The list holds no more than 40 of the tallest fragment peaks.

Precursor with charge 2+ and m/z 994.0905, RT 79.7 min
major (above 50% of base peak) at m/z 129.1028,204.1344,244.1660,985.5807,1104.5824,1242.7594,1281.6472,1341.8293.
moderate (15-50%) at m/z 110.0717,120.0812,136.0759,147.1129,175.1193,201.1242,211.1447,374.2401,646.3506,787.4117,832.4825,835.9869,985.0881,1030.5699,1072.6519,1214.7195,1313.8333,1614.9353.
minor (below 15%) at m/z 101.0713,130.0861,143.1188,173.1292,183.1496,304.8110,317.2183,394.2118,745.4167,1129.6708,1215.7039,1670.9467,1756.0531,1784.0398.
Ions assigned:
* 204.1344 = y2
* 985.5807 = p-17^2
* 1341.8293 = b13
* 129.1028 = y1-18
* 1242.7594 = b12
* 374.2401 = y4
* 211.1447 = b2
* 646.3506 = y7
* 1313.8333 = a13
* 835.9869 = b17^2
* 985.0881 = p-18^2
* 147.1129 = y1
* 832.4825 = y17^2
* 1072.6519 = b10
* 1129.6708 = b11
* 317.2183 = y3
* 183.1496 = a2
* 1670.9467 = b17
* 745.4167 = y8
* 1756.0531 = a18
* 1784.0398 = b18
* 130.0861 = y1-17
Leading candidate: LPIPRPGEVLGLVGTNGIGK 0.99
Error: +1.9 ppm
Matched intensity: 59%
Bond coverage: 10 of 19
Organism: Homo sapiens
Order taken from the database: L1-P2, P4-L10, G14-N16

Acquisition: The sample derives from Homo sapiens. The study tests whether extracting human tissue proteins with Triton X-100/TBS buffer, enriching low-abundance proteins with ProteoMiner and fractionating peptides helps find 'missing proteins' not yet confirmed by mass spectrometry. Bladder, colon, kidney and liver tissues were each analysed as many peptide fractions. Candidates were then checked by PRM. The sample: material: liver tissue; method: LC-MS/MS, Q Exactive HF. Proteins were subjected to digestion with trypsin. The fragmentation method was HCD.